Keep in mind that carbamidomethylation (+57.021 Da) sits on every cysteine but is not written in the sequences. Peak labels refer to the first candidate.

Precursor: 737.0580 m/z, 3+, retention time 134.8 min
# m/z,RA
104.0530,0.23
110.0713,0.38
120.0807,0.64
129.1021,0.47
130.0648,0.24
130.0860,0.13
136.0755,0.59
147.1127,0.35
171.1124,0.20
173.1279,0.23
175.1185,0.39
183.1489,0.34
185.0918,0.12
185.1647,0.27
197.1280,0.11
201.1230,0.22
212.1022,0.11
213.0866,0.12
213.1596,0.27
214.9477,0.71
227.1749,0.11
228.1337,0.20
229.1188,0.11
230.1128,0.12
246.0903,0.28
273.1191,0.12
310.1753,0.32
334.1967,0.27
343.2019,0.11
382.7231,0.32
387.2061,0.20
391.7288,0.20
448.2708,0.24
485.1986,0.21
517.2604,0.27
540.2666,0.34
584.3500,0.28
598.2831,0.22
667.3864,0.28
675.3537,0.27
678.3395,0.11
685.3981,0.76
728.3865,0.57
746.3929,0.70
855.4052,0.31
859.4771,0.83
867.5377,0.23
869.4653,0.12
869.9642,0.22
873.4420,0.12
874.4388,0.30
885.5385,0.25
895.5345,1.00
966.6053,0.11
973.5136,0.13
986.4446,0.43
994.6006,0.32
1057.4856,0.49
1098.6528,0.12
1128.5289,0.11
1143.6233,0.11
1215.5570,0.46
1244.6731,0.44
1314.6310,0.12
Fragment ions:
- 147.1127: y1
- 310.1753: y2
- 540.2666: y4
- 855.4052: y7
- 986.4446: y8
- 1057.4856: y9
- 1128.5289: y10
- 1215.5570: y11
- 1314.6310: y12
- 584.3500: b5
- 685.3981: b6
- 343.2019: b6++
- 391.7288: b7++
- 895.5345: b8
- 448.2708: b8++
- 994.6006: b9
- 129.1021: y1-H2O
- 130.0860: y1-NH3
- 120.0807: b2-NH3++
- 667.3864: b6-H2O
- 334.1967: b6-H2O++
- 382.7231: b7-H2O++
- 867.5377: a8
- 966.6053: a9
- 173.1279: internal-VT-CO
- 185.1647: internal-LV-CO
- 201.1230: internal-VT
- 212.1022: internal-SAA-H2O
- 213.1596: internal-LV
- 228.1337: internal-LN
- 230.1128: internal-SAA
- 104.0530: immonium M
- 136.0755: immonium Y
Call: RVTLNTPLVSAAMDTVTEYK
Conf.: very high, 99%
Lower-ranked matches: none found
Modified residues: none
Mass error: +2.8 ppm
Intensity explained: 56%
Cleavages seen: 12 of 19
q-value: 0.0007
Neutral mass: 2208.152 Da

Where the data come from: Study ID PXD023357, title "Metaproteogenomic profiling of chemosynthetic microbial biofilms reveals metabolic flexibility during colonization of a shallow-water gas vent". Sample details: organism: microbial mat metagenome (Epsilon- and Gammaproteobacteria); material: filamentous microbial biofilm; setting: shallow-water marine gas vent, about 3 m depth; extract: total protein, Laemmli buffer and urea, in-gel trypsin digest; method: label-free nanoLC-MS/MS, C18, Q Exactive HF, data-dependent acquisition. The enzyme used for digestion was trypsin.